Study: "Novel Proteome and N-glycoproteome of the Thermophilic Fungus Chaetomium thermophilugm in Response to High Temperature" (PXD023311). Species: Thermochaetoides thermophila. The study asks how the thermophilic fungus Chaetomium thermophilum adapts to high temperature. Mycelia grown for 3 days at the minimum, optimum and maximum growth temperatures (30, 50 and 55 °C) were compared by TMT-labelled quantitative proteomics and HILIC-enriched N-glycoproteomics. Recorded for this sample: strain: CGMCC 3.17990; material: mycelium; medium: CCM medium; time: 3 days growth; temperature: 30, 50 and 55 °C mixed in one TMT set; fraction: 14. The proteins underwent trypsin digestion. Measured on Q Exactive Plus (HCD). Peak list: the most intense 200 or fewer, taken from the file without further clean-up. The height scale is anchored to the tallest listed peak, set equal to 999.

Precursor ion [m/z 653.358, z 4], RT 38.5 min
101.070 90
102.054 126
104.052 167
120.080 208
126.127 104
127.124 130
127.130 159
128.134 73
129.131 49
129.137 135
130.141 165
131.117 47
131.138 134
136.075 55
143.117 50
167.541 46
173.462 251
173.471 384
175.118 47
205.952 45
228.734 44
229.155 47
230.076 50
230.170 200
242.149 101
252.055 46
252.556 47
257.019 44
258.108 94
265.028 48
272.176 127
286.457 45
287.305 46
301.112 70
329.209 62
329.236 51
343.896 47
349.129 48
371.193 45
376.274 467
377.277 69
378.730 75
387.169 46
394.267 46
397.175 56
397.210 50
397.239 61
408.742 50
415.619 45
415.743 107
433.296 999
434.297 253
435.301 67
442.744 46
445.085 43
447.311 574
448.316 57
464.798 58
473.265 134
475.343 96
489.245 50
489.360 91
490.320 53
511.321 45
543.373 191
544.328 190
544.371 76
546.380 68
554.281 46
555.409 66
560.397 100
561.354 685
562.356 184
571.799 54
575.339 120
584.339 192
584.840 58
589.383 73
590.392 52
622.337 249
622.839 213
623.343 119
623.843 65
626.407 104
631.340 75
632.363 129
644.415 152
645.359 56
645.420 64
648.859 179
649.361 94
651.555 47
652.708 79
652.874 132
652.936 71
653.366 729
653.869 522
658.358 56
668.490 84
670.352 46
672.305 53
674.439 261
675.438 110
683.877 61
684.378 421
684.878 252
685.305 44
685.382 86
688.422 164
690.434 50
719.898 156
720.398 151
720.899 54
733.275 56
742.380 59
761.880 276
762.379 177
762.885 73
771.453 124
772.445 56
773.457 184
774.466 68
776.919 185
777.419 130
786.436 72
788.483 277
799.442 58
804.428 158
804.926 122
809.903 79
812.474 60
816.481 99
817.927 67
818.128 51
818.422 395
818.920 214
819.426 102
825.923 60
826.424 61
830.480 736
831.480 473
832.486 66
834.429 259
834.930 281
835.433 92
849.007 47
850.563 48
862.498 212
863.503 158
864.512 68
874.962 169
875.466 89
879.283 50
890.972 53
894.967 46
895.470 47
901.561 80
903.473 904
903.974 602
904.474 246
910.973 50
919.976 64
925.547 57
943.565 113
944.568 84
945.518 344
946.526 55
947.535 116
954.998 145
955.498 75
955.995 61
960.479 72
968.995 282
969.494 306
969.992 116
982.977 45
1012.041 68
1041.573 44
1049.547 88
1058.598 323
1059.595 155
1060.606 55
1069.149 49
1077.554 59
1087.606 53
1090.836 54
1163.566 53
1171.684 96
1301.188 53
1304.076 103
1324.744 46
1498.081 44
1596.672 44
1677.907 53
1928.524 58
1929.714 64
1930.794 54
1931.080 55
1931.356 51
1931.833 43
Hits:
1. [TMT6plex]-LSITEGIDNAAEGLIGMLQGK[TMT6plex] + a sodium ion in place of a proton (+21.982 Da) (site open) (fairly confident, 90%)
Identified fragments:
  101.070 Imm-Q
  102.054 Imm-E
  104.052 Imm-M
  126.127 reporter
  127.124 reporter
  127.130 reporter
  128.134 reporter
  129.131 reporter
  129.137 reporter
  130.141 reporter
  131.138 reporter
  230.170 intact tag
  301.112 int DNA
  329.209 y(4)-17^2
  376.274 y(1)
  377.277 y(1) 13C
  433.296 y(2)
  434.297 y(2) 13C
  435.301 y(2) 13C2
  543.373 b(3)
  544.328 y(3)-17
  544.371 b(3) 13C
  561.354 y(3)
  562.356 y(3) 13C
  626.407 b(4)-18
  644.415 b(4)
  645.420 b(4) 13C
  648.859 y(10)^2
  649.361 y(10)^2 13C
  674.439 y(4)
  675.438 y(4) 13C
  684.378 y(11)^2
  684.878 y(11)^2 13C
  685.382 y(11)^2 13C2
  719.898 y(12)^2
  720.398 y(12)^2 13C
  720.899 y(12)^2 13C2
  773.457 b(5)
  774.466 b(5) 13C
  776.919 y(13)^2
  777.419 y(13)^2 13C
  812.474 b(6)-18
  825.923 y(14)-17^2
  826.424 y(14)-17^2 13C
  830.480 b(6)
  831.480 b(6) 13C
  832.486 b(6) 13C2
  834.429 y(14)^2
  834.930 y(14)^2 13C
  835.433 y(14)^2 13C2
  862.498 y(6)
  863.503 y(6) 13C
  864.512 y(6) 13C2
  890.972 y(15)^2
  910.973 y(16)-17^2
  925.547 b(7)-18
  943.565 b(7)
  944.568 b(7) 13C
  1058.598 b(8)
  1059.595 b(8) 13C
  1060.606 b(8) 13C2